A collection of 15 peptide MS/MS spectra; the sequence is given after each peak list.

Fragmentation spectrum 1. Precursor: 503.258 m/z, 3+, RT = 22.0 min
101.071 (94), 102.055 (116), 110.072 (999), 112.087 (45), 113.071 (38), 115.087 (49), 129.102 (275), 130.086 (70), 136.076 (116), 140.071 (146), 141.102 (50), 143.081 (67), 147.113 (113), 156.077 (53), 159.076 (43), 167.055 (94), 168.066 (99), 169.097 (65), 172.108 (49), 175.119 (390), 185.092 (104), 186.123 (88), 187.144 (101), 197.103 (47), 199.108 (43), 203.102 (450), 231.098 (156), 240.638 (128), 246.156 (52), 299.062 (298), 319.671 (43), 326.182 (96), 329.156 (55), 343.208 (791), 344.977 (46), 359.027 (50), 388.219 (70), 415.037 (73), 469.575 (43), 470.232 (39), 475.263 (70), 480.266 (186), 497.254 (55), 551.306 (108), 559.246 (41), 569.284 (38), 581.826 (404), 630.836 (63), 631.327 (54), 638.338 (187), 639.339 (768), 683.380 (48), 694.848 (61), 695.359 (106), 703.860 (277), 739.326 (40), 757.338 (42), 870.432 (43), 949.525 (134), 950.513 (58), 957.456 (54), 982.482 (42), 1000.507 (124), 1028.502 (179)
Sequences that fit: {"TEDGRPTLSAHPAR": "very high"}
Annotation:
| m/z | ion |
|---|---|
| 102.055 | immonium E |
| 110.072 | immonium H |
| 112.087 | immonium R-NH3 |
| 141.102 | PA-CO internal |
| 159.076 | SA internal |
| 169.097 | PA internal |
| 172.108 | y3^2+ |
| 175.119 | y1 |
| 199.108 | PT internal |
| 203.102 | a2 |
| 231.098 | b2 |
| 240.638 | y4^2+ |
| 246.156 | y2 |
| 319.671 | y6^2+ |
| 326.182 | y3-NH3 |
| 329.156 | DGR internal |
| 343.208 | y3 |
| 388.219 | y11^3+ |
| 469.575 | y13^3+ |
| 470.232 | b9-H2O^2+ |
| 475.263 | y9^2+ |
| 480.266 | y4 |
| 497.254 | parent-H2O^3+ |
| 551.306 | y5 |
| 559.246 | b5 |
| 581.826 | y11^2+ |
| 638.338 | y6 |
| 639.339 | y12^2+ |
| 694.848 | y13-H2O^2+ |
| 703.860 | y13^2+ |
| 870.432 | b8 |
| 949.525 | y9 |
| 957.456 | b9 |
| 1000.507 | a10 |
| 1028.502 | b10 |

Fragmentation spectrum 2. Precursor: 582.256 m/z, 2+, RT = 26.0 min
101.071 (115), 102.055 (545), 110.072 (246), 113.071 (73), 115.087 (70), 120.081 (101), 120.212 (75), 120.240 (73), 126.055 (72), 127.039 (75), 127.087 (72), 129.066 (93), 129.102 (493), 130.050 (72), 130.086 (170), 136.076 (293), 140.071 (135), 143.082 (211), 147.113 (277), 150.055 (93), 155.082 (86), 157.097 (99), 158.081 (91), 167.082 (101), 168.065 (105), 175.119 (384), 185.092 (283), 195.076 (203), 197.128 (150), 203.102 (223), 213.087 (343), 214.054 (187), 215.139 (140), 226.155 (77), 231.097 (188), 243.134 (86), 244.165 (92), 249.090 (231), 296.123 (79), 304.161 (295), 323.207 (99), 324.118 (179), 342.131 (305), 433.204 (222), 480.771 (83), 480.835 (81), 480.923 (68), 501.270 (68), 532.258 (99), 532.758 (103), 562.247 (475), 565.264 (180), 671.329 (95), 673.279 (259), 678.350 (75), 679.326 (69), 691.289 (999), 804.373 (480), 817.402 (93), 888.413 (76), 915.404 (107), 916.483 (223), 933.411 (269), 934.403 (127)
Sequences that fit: {"ETEIEEEER": "very high"}
Annotation:
| m/z | ion |
|---|---|
| 102.055 | a1 |
| 175.119 | y1 |
| 203.102 | a2 |
| 213.087 | b2-H2O |
| 215.139 | EI-CO internal |
| 231.097 | b2 |
| 243.134 | EI internal |
| 304.161 | y2 |
| 342.131 | b3-H2O |
| 433.204 | y3 |
| 562.247 | y4 |
| 673.279 | y5-H2O |
| 691.289 | y5 |
| 804.373 | y6 |
| 915.404 | y7-H2O |
| 933.411 | y7 |

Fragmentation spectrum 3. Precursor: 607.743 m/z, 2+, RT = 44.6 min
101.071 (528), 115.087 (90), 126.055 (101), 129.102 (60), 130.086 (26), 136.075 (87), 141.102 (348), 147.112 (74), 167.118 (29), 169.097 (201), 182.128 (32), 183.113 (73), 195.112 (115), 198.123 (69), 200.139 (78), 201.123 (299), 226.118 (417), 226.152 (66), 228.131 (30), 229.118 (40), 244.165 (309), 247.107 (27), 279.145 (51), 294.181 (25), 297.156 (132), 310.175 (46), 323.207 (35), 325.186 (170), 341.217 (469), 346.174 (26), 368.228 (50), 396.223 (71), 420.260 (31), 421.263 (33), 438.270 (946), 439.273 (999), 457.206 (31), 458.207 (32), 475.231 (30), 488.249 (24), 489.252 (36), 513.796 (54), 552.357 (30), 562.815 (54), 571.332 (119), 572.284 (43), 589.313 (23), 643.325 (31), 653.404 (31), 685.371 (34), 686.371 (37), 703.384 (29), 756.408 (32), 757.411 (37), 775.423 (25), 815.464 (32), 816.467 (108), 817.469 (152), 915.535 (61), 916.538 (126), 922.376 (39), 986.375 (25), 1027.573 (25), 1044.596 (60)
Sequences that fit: {"DLDEDDM(ox)AFK": "high"}
Annotation:
| m/z | ion |
|---|---|
| 129.102 | y1-H2O |
| 130.086 | y1-NH3 |
| 147.112 | y1 |
| 201.123 | a2 |
| 229.118 | b2 |
| 294.181 | y2 |
| 922.376 | y8-CH4SO |
| 986.375 | y8 |

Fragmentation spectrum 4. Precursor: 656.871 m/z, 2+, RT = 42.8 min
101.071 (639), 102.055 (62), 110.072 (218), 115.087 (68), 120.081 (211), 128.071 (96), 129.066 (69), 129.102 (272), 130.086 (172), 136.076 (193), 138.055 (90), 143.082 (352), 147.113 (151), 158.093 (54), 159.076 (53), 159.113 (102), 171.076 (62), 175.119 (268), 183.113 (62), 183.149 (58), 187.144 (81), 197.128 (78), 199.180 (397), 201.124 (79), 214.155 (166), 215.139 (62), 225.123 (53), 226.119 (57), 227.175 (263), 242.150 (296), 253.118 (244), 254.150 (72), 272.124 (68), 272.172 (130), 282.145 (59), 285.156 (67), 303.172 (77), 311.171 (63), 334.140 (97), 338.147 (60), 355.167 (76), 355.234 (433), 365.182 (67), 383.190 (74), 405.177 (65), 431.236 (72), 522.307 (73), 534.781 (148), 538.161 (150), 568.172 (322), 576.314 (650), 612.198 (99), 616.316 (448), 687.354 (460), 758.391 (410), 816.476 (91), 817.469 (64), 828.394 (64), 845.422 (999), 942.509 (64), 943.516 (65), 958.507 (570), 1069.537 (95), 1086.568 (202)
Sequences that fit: {"LLQLSAAGQQQR": "very high"}
Annotation:
| m/z | ion |
|---|---|
| 101.071 | immonium Q |
| 115.087 | AA-CO internal |
| 129.066 | AG internal |
| 143.082 | AA internal |
| 158.093 | y1-NH3 |
| 159.076 | SA internal |
| 175.119 | y1 |
| 183.113 | LS-H2O internal |
| 199.180 | a2 |
| 201.124 | LS internal |
| 214.155 | LQ-CO internal |
| 227.175 | b2 |
| 242.150 | LQ internal |
| 355.234 | b3 |
| 431.236 | y3 |
| 534.781 | y10-H2O^2+ |
| 616.316 | y5 |
| 687.354 | y6 |
| 758.391 | y7 |
| 828.394 | y8-NH3 |
| 845.422 | y8 |
| 958.507 | y9 |
| 1069.537 | y10-NH3 |
| 1086.568 | y10 |

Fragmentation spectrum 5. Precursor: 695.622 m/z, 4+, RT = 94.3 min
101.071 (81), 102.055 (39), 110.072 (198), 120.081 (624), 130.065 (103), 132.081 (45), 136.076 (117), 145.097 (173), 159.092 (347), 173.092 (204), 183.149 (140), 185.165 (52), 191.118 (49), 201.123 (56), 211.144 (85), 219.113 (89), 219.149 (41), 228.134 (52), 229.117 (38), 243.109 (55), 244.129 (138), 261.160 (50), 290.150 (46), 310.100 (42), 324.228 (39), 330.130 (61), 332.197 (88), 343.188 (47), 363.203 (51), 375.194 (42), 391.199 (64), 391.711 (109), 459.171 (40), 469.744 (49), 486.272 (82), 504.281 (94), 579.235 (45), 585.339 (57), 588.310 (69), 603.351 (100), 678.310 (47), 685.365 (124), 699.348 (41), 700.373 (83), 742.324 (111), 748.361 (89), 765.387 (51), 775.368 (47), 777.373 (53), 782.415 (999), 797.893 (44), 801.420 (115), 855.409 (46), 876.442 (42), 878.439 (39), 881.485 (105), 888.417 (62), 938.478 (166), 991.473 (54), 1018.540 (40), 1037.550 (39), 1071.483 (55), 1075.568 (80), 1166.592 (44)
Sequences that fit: {"TAAFLVPILNQMYELGHVPPPQSTR": "very high"}
Annotation:
| m/z | ion |
|---|---|
| 101.071 | immonium Q |
| 102.055 | immonium E |
| 110.072 | immonium H |
| 120.081 | immonium F |
| 136.076 | immonium Y |
| 145.097 | a2 |
| 173.092 | b2 |
| 183.149 | PI-CO internal |
| 191.118 | AF-CO internal |
| 211.144 | PI internal |
| 219.113 | AF internal |
| 228.134 | LN internal |
| 243.109 | NQ internal |
| 244.129 | b3 |
| 261.160 | FL internal |
| 290.150 | AAF internal |
| 324.228 | PIL internal |
| 332.197 | AFL internal |
| 343.188 | y6^2+ |
| 363.203 | y3 |
| 391.199 | b4 |
| 391.711 | y7^2+ |
| 486.272 | b5-H2O |
| 504.281 | b5 |
| 585.339 | b6-H2O |
| 588.310 | y5 |
| 603.351 | b6 |
| 685.365 | y6 |
| 765.387 | y7-NH3 |
| 782.415 | y7 |
| 797.893 | y14-NH3^2+ |
| 881.485 | y8 |
| 1018.540 | y9 |
| 1075.568 | y10 |

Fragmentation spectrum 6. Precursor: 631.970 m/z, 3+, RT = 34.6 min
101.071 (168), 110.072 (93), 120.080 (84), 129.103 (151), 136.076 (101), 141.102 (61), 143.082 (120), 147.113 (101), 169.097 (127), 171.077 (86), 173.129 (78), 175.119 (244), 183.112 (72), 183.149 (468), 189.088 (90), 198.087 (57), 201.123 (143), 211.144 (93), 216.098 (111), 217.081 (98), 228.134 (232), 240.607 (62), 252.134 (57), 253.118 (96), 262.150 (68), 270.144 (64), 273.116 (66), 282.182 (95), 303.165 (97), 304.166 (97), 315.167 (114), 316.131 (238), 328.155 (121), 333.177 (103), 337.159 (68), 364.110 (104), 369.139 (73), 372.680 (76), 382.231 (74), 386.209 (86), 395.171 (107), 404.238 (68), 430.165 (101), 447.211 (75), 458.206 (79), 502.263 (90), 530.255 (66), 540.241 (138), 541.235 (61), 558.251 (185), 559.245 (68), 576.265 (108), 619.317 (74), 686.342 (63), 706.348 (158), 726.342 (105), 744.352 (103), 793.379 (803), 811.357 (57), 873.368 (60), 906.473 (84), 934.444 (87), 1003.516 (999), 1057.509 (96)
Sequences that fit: {"QSTSATPAM(ox)PISSSNVGSR": "very high"}
Annotation:
| m/z | ion |
|---|---|
| 101.071 | a1 |
| 141.102 | PA-CO internal |
| 169.097 | PA internal |
| 171.077 | ST-H2O internal |
| 173.129 | IS-CO internal |
| 175.119 | y1 |
| 183.112 | IS-H2O internal |
| 183.149 | PI-CO internal |
| 189.088 | ST internal |
| 198.087 | b2-H2O |
| 201.123 | IS internal |
| 211.144 | PI internal |
| 216.098 | b2 |
| 252.134 | ATP-H2O internal |
| 262.150 | y2 |
| 270.144 | ATP internal |
| 316.131 | PAM(ox) internal |
| 502.263 | y10^2+ |
| 558.251 | b6-H2O |
| 576.265 | b6 |
| 619.317 | y6 |
| 706.348 | y7 |
| 726.342 | b8-H2O |
| 744.352 | b8 |
| 793.379 | y8 |
| 906.473 | y9 |
| 1003.516 | y10 |

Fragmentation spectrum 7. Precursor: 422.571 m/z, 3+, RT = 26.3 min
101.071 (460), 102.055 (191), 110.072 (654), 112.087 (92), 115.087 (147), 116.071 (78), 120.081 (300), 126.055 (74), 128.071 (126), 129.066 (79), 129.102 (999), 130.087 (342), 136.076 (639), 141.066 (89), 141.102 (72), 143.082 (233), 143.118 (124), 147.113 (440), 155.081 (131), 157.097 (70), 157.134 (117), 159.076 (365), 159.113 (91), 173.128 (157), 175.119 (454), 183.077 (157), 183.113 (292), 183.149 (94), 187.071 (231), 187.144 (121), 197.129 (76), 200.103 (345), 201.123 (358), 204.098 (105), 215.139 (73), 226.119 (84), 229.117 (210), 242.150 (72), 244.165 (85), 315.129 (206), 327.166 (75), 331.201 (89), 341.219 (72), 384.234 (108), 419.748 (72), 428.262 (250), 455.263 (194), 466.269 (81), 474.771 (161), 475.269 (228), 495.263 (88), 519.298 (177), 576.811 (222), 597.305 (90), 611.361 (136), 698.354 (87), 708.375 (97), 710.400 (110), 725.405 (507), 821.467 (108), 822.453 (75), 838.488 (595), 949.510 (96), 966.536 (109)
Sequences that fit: {"LDAQLNRPPNK": "very high"}
Annotation:
| m/z | ion |
|---|---|
| 101.071 | immonium Q |
| 112.087 | immonium R-NH3 |
| 129.102 | y1-H2O |
| 130.087 | y1-NH3 |
| 147.113 | y1 |
| 201.123 | a2 |
| 229.117 | b2 |
| 315.129 | DAQ internal |
| 384.234 | LNR internal |
| 419.748 | y7^2+ |
| 455.263 | y4 |
| 475.269 | y8-NH3^2+ |
| 519.298 | y9^2+ |
| 576.811 | y10^2+ |
| 611.361 | y5 |
| 708.375 | y6-NH3 |
| 725.405 | y6 |
| 821.467 | y7-NH3 |
| 838.488 | y7 |
| 949.510 | y8-NH3 |
| 966.536 | y8 |

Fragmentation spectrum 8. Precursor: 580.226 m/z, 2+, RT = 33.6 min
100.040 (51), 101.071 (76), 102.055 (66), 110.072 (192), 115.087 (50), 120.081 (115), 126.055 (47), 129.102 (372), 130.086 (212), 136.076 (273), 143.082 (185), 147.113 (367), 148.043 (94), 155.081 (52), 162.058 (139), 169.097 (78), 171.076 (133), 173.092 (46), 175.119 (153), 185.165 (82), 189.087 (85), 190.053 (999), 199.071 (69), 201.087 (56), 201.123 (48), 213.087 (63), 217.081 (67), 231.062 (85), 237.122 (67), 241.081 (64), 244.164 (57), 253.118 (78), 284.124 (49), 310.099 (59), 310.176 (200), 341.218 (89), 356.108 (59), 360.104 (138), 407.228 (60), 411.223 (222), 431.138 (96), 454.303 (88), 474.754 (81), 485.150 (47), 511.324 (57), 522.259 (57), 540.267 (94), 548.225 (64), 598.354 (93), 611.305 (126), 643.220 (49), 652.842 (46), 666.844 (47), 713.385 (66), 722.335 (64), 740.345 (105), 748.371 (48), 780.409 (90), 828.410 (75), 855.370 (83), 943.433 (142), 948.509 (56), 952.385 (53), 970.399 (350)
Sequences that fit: {"(ac)-M(ox)DDEAETYK": "very high"}
Annotation:
| m/z | ion |
|---|---|
| 102.055 | immonium E |
| 129.102 | y1-H2O |
| 130.086 | y1-NH3 |
| 136.076 | immonium Y |
| 147.113 | y1 |
| 162.058 | a1 |
| 173.092 | EA-CO internal |
| 190.053 | b1 |
| 201.087 | EA internal |
| 231.062 | DD internal |
| 241.081 | b2-CH4SO |
| 310.176 | y2 |
| 356.108 | b3-CH4SO |
| 360.104 | DDE internal |
| 411.223 | y3 |
| 431.138 | DDEA internal |
| 485.150 | b4-CH4SO |
| 522.259 | y4-H2O |
| 540.267 | y4 |
| 548.225 | parent-CH4SO^2+ |
| 611.305 | y5 |
| 722.335 | y6-H2O |
| 740.345 | y6 |
| 855.370 | y7 |
| 952.385 | y8-H2O |
| 970.399 | y8 |

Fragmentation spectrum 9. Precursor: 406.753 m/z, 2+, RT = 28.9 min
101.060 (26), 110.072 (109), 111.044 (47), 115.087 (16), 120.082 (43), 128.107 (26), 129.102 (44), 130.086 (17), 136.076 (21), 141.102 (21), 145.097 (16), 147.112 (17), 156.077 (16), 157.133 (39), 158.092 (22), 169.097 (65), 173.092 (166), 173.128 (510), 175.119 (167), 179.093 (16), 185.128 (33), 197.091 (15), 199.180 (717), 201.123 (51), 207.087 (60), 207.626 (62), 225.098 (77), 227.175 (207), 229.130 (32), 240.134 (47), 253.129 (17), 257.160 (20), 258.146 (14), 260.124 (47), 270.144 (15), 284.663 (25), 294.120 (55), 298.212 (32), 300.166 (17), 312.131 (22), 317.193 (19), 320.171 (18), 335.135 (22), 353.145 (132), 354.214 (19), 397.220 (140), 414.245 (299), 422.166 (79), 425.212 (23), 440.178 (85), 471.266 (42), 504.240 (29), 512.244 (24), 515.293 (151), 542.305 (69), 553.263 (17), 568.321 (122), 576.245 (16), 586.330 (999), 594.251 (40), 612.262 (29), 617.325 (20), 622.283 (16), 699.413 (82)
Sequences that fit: {"LIATPAAR": "very high"}
Annotation:
| m/z | ion |
|---|---|
| 141.102 | PA-CO internal |
| 145.097 | AT-CO internal |
| 157.133 | IA-CO internal |
| 158.092 | y1-NH3 |
| 169.097 | PA internal |
| 173.092 | AT internal |
| 175.119 | y1 |
| 185.128 | IA internal |
| 199.180 | a2 |
| 207.626 | y4^2+ |
| 227.175 | b2 |
| 229.130 | y2-NH3 |
| 240.134 | PAA internal |
| 270.144 | ATP internal |
| 284.663 | y6-H2O^2+ |
| 298.212 | b3 |
| 300.166 | y3-NH3 |
| 317.193 | y3 |
| 397.220 | y4-NH3 |
| 414.245 | y4 |
| 515.293 | y5 |
| 568.321 | y6-H2O |
| 586.330 | y6 |
| 699.413 | y7 |

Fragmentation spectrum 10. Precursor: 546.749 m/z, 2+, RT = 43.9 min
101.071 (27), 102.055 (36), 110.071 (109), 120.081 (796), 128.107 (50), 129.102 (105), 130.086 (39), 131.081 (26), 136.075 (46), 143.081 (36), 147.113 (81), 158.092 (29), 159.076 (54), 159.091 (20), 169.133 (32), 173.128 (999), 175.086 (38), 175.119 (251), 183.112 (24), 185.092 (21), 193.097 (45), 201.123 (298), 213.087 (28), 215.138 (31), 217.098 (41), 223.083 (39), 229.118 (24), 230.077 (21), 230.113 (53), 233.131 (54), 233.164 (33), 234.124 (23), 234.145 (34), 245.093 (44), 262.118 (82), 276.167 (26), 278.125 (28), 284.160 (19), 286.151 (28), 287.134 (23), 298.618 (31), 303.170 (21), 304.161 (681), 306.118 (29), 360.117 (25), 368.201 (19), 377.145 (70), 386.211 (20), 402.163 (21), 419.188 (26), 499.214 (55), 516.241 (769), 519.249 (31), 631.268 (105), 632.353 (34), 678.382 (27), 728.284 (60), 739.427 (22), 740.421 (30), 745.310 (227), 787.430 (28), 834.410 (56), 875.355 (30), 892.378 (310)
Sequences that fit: {"SLFNDPDER": "very high"}
Annotation:
| m/z | ion |
|---|---|
| 102.055 | immonium E |
| 120.081 | immonium F |
| 158.092 | y1-NH3 |
| 173.128 | a2 |
| 175.119 | y1 |
| 183.112 | b2-H2O |
| 185.092 | DP-CO internal |
| 201.123 | b2 |
| 213.087 | DP internal |
| 230.077 | ND internal |
| 234.124 | FN-CO internal |
| 262.118 | FN internal |
| 286.151 | y2-H2O |
| 287.134 | y2-NH3 |
| 304.161 | y2 |
| 377.145 | FND internal |
| 402.163 | y3-NH3 |
| 419.188 | y3 |
| 499.214 | y4-NH3 |
| 516.241 | y4 |
| 631.268 | y5 |
| 728.284 | y6-NH3 |
| 745.310 | y6 |
| 875.355 | y7-NH3 |
| 892.378 | y7 |

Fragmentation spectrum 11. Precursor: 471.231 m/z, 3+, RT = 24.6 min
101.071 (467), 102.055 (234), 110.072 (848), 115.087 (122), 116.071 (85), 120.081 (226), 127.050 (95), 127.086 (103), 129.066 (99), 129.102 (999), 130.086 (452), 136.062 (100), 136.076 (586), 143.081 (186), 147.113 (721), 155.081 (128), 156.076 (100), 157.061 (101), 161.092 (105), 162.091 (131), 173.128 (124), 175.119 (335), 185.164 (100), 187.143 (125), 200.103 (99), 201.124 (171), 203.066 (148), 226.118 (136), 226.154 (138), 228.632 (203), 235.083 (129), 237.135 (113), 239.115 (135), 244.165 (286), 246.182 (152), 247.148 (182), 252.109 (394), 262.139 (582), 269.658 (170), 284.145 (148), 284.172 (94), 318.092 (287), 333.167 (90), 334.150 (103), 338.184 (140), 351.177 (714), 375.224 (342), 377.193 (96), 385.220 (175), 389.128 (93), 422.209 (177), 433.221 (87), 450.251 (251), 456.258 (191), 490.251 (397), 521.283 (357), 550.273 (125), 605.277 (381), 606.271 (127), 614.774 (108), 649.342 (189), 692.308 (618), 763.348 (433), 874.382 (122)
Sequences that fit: {"VNHVAQASDDLDK": "very high"}
Annotation:
| m/z | ion |
|---|---|
| 101.071 | immonium Q |
| 110.072 | immonium H |
| 129.102 | y1-H2O |
| 130.086 | y1-NH3 |
| 147.113 | y1 |
| 200.103 | AQ internal |
| 203.066 | SD internal |
| 237.135 | HV internal |
| 252.109 | NH internal |
| 262.139 | y2 |
| 318.092 | SDD internal |
| 333.167 | b3-H2O |
| 334.150 | b3-NH3 |
| 351.177 | b3 |
| 375.224 | y3 |
| 389.128 | ASDD internal |
| 433.221 | b4-NH3 |
| 450.251 | b4 |
| 490.251 | y4 |
| 521.283 | b5 |
| 605.277 | y5 |
| 649.342 | b6 |
| 692.308 | y6 |
| 763.348 | y7 |
| 874.382 | y8-NH3 |

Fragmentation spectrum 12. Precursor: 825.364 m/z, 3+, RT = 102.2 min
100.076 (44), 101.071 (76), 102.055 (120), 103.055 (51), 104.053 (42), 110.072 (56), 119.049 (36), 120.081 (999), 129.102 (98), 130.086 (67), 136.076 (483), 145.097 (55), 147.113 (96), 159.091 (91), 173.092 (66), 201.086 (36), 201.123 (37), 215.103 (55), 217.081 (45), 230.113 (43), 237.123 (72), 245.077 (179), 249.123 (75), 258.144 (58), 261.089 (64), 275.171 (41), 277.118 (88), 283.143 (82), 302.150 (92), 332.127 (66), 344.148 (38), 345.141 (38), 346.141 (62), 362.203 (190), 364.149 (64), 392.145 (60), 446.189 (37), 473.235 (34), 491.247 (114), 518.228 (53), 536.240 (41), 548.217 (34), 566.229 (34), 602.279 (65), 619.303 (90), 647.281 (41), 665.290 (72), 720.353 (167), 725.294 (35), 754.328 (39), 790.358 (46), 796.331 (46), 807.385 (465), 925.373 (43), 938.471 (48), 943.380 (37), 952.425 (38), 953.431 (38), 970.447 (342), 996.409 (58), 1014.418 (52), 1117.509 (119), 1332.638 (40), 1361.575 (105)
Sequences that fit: {"ATFESFMEAVDEFYSTQESQK": "very high"}
Annotation:
| m/z | ion |
|---|---|
| 101.071 | immonium Q |
| 102.055 | immonium E |
| 104.053 | immonium M |
| 120.081 | immonium F |
| 129.102 | y1-H2O |
| 130.086 | y1-NH3 |
| 136.076 | immonium Y |
| 145.097 | a2 |
| 147.113 | y1 |
| 173.092 | b2 |
| 201.086 | EA internal |
| 215.103 | VD internal |
| 217.081 | ES internal |
| 230.113 | TQ internal |
| 237.123 | y4-H2O^2+ |
| 245.077 | DE internal |
| 249.123 | TF internal |
| 258.144 | y2-NH3 |
| 261.089 | ME internal |
| 275.171 | y2 |
| 277.118 | FE internal |
| 302.150 | b3-H2O |
| 332.127 | MEA internal |
| 344.148 | VDE internal |
| 345.141 | QES internal |
| 346.141 | FES-H2O internal |
| 362.203 | y3 |
| 364.149 | FES internal |
| 392.145 | DEF internal |
| 446.189 | STQE internal |
| 473.235 | y4-H2O |
| 491.247 | y4 |
| 518.228 | b5-H2O |
| 536.240 | b5 |
| 602.279 | y5-NH3 |
| 619.303 | y5 |
| 665.290 | b6-H2O |
| 720.353 | y6 |
| 790.358 | y7-NH3 |
| 796.331 | b7-H2O |
| 807.385 | y7 |
| 925.373 | b8-H2O |
| 943.380 | b8 |
| 952.425 | y8-H2O |
| 953.431 | y8-NH3 |
| 970.447 | y8 |
| 996.409 | b9-H2O |
| 1014.418 | b9 |
| 1117.509 | y9 |
| 1361.575 | y11 |

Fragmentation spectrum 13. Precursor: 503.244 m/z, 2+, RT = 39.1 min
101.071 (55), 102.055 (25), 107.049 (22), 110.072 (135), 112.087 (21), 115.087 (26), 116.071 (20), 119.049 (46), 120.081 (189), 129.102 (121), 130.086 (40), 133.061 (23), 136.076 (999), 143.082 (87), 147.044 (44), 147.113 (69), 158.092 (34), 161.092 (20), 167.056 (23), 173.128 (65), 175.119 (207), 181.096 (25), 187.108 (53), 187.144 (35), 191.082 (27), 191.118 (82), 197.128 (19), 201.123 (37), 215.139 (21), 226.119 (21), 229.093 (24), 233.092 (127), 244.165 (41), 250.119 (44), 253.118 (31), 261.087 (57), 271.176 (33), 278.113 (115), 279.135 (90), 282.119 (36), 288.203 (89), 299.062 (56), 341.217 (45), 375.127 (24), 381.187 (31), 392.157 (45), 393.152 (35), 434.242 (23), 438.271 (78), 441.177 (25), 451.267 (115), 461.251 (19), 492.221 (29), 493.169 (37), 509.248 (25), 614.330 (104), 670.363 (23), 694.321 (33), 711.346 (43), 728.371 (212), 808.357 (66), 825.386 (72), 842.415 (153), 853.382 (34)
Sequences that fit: {"YNNYYLR": "very high"}
Annotation:
| m/z | ion |
|---|---|
| 112.087 | immonium R-NH3 |
| 136.076 | immonium Y |
| 158.092 | y1-NH3 |
| 175.119 | y1 |
| 229.093 | NN internal |
| 250.119 | a2 |
| 261.087 | b2-NH3 |
| 271.176 | y2-NH3 |
| 278.113 | b2 |
| 288.203 | y2 |
| 375.127 | b3-NH3 |
| 392.157 | b3 |
| 434.242 | y3-NH3 |
| 441.177 | NYY internal |
| 451.267 | y3 |
| 614.330 | y4 |
| 711.346 | y5-NH3 |
| 728.371 | y5 |
| 825.386 | y6-NH3 |
| 842.415 | y6 |

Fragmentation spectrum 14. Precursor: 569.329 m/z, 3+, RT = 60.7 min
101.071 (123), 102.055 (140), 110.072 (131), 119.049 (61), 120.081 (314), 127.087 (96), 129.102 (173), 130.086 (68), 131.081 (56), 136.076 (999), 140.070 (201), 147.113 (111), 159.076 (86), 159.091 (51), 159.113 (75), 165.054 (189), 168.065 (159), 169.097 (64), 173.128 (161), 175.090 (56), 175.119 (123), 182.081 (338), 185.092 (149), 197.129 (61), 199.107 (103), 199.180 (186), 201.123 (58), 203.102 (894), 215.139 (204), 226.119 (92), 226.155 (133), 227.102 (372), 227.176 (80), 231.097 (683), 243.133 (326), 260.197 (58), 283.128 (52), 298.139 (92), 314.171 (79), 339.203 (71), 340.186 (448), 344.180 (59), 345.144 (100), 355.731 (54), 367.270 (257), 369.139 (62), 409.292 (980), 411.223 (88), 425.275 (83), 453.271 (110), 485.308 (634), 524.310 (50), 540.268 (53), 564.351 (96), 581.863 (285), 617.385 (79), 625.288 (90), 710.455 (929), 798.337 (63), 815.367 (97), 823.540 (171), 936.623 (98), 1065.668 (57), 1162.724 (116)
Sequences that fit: {"TELEAPELIPKPQLK": "very high"}
Annotation:
| m/z | ion |
|---|---|
| 101.071 | immonium Q |
| 102.055 | immonium E |
| 129.102 | y1-H2O |
| 130.086 | y1-NH3 |
| 147.113 | y1 |
| 203.102 | a2 |
| 231.097 | b2 |
| 260.197 | y2 |
| 298.139 | EAP internal |
| 314.171 | LEA internal |
| 339.203 | PQL internal |
| 340.186 | PEL internal |
| 344.180 | b3 |
| 355.731 | y6^2+ |
| 411.223 | LEAP internal |
| 453.271 | PELI internal |
| 485.308 | y4 |
| 564.351 | PKPQL internal |
| 581.863 | y10^2+ |
| 617.385 | y11^2+ |
| 710.455 | y6 |
| 823.540 | y7 |
| 936.623 | y8 |
| 1065.668 | y9 |
| 1162.724 | y10 |

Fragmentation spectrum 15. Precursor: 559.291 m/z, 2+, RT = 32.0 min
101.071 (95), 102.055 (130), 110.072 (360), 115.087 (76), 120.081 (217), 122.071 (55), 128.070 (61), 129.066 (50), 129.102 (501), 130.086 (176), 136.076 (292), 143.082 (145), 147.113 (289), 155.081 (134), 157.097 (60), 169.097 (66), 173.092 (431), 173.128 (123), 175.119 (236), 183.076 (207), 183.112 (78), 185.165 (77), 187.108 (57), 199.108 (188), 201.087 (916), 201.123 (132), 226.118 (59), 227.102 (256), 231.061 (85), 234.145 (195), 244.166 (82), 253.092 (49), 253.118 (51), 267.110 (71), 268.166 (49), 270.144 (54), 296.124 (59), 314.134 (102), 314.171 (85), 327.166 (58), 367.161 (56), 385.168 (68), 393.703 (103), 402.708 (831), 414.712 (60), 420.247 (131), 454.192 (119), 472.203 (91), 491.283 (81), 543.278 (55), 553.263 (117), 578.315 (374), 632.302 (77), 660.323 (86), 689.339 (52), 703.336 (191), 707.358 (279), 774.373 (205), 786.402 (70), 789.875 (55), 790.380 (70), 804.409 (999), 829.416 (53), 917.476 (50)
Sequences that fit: {"EALPESASVSK": "very high"}
Annotation:
| m/z | ion |
|---|---|
| 102.055 | a1 |
| 129.102 | y1-H2O |
| 130.086 | y1-NH3 |
| 147.113 | y1 |
| 169.097 | SV-H2O internal |
| 173.092 | a2 |
| 183.076 | b2-H2O |
| 187.108 | SV internal |
| 199.108 | PE-CO internal |
| 201.087 | b2 |
| 227.102 | PE internal |
| 234.145 | y2 |
| 296.124 | PES-H2O internal |
| 314.134 | PES internal |
| 314.171 | b3 |
| 393.703 | y8-H2O^2+ |
| 402.708 | y8^2+ |
| 420.247 | y4 |
| 472.203 | PESAS internal |
| 491.283 | y5 |
| 578.315 | y6 |
| 707.358 | y7 |
| 786.402 | y8-H2O |
| 804.409 | y8 |

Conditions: The sample analysed here came from Drosophila melanogaster. Peptides were generated by digestion with trypsin. Acquisition: HCD on Q Exactive.